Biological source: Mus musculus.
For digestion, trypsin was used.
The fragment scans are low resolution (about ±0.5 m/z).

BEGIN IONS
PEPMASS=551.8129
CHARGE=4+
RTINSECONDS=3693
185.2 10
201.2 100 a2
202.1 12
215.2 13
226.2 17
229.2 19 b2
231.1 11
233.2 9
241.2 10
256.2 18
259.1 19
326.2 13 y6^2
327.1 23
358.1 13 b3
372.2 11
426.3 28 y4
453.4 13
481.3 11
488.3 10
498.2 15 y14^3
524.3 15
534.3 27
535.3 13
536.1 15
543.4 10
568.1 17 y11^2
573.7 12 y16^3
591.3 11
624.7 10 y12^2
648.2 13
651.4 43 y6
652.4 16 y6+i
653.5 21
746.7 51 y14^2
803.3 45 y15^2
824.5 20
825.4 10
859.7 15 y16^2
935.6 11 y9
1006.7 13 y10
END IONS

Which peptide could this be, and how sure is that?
{"DIEEIIDELKAGKVPKPGPR": "99%"}

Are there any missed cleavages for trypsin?
The chain stayed uncut after K10 and K13, which makes 2.